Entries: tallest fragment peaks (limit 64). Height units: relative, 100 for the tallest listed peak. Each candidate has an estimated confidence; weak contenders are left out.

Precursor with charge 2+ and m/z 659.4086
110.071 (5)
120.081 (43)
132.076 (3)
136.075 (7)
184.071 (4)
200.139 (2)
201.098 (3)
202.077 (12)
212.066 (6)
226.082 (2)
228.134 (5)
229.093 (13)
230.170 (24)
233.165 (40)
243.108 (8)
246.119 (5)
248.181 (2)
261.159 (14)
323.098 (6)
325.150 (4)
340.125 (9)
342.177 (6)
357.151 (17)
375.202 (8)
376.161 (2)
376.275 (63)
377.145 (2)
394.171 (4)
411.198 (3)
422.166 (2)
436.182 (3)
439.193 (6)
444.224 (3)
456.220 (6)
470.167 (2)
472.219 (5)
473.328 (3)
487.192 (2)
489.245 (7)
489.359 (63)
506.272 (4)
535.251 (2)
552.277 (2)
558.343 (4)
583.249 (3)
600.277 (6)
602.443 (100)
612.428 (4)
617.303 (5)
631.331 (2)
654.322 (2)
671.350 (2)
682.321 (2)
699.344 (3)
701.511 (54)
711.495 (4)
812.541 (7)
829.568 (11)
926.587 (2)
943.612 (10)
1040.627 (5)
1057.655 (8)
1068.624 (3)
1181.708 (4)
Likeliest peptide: FINNQVLIK[TMT6plex]
Est. probability: 99%
Other contenders: -
Formula: C59[13C]4H105N14[15N]O15; Mass error: +0.6 ppm; Intensity explained: 80%; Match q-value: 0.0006; Stretches of unproven order: F1-I2
Fragment assignments: 120.081 [F immonium] | 200.139 [internal IN-28] | 201.098 [internal NN-28] | 228.134 [internal IN] | 229.093 [internal NN] | 230.170 [tag ion] | 233.165 [a2] | 243.108 [internal NQ] | 261.159 [b2] | 342.177 [internal INN] | 357.151 [internal NNQ] | 375.202 [b3] | 376.275 [y1] | 456.220 [internal NNQV] | 472.219 [b4-17] | 489.245 [b4] | 489.359 [y2] | 600.277 [b5-17] | 602.443 [y3] | 617.303 [b5] | 699.344 [b6-17] | 701.511 [y4] | 812.541 [y5-17] | 829.568 [y5] | 926.587 [y6-17] | 943.612 [y6] | 1040.627 [y7-17] | 1057.655 [y7]

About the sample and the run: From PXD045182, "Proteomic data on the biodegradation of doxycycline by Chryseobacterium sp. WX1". The sample was sourced from Chryseobacterium sp. P567. A doxycycline-degrading bacterium, Chryseobacterium sp. WX1, was studied to understand the molecular basis of doxycycline degradation. Cells were grown in triplicate in degradation medium with or without doxycycline (50 mg/L) for 24 h, and proteomes were compared by TMT-labelled quantitative proteomics, with the pooled TMT sample fractionated into 14 runs. The enzyme used for digestion was trypsin. Instrument = Orbitrap Exploris 480; fragmentation = HCD.